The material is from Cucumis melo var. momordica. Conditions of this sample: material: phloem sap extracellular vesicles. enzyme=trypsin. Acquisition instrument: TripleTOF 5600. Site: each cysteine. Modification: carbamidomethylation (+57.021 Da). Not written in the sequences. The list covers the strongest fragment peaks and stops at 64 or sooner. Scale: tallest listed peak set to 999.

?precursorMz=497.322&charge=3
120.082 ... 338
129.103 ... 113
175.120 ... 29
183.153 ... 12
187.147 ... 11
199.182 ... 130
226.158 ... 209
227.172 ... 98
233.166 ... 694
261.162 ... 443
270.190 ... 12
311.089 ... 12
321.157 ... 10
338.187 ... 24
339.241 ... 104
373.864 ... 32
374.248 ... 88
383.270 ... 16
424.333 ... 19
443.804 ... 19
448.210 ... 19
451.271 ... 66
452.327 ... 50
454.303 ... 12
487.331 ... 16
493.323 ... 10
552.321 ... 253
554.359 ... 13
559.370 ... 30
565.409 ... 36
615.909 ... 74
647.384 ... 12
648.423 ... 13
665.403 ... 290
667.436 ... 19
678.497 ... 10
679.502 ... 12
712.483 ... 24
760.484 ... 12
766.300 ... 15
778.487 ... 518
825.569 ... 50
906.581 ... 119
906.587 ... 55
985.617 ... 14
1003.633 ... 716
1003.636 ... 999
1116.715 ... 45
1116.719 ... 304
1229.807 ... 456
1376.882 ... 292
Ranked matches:
1. LFILPKILTIYR (confidence 99%)
Modifications: none | Formula: C75H124N16O15 | Protein: Dimeric phloem specific lectin PP2 (E5676_scaffold302G00020, A0A5D3CK31) | Position in protein: 70-81 | Order not shown by the fragments: none
Fragment assignments: y1 (175.120); y2 (338.187); y3 (451.271); y4 (552.321); y5 (665.403); y6 (778.487); y7 (906.581); y8 (1003.633); y9 (1116.715); y10 (1229.807); y11 (1376.882); b2 (261.162); b3 (374.248); b4 (487.331); b6 (712.483); b7 (825.569); y2-NH3 (321.157); y5-H2O (647.384); y6-H2O (760.484); y8-H2O (985.617); y8-H2O++ (493.323); a2 (233.166); internal-PK (226.158); internal-LPK (339.241); internal-ILPK (452.327); immonium F (120.082)